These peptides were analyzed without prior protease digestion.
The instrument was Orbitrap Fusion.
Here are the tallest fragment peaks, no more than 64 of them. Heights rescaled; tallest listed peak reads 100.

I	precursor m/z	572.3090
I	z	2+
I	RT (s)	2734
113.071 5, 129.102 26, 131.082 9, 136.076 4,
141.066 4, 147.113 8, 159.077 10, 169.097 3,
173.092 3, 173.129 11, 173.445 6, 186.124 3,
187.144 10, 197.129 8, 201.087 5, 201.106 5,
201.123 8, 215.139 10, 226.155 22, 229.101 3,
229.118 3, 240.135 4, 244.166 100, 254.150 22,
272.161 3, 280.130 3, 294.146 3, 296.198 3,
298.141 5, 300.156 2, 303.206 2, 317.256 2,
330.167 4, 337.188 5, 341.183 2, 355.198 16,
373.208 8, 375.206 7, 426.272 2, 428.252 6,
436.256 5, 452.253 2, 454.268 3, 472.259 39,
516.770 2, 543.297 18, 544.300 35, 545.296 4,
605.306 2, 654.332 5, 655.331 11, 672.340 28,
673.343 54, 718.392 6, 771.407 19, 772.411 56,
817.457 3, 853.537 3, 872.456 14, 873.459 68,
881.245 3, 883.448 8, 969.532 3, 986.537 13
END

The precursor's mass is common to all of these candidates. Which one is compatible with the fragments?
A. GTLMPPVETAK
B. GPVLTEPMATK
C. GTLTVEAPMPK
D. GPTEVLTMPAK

Best fit: C
The number of matched b and y ions is 4 for A, 2 for B, 11 for C and 1 for D.

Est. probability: 99%
Peak labels: 129.102 [y1-H2O] | 131.082 [a2] | 141.066 [b2-H2O] | 147.113 [y1] | 159.077 [b2] | 169.097 [internal AP] | 173.092 [internal EA-CO] | 173.129 [internal TV-CO] | 187.144 [internal TL-CO] | 197.129 [internal TL-H2O] | 201.087 [internal EA] | 201.106 [internal PM-CO] | 201.123 [internal TV] | 215.139 [internal TL] | 226.155 [y2-H2O] | 229.101 [internal PM] | 229.118 [internal VE] | 244.166 [y2] | 254.150 [b3-H2O] | 272.161 [b3] | 280.130 [internal EAP-H2O] | 298.141 [internal EAP] | 300.156 [internal VEA] | 330.167 [internal TVE] | 355.198 [b4-H2O] | 373.208 [b4] | 375.206 [y3] | 454.268 [b5-H2O] | 472.259 [y4] | 543.297 [y5] | 654.332 [y6-H2O] | 672.340 [y6] | 771.407 [y7] | 872.456 [y8]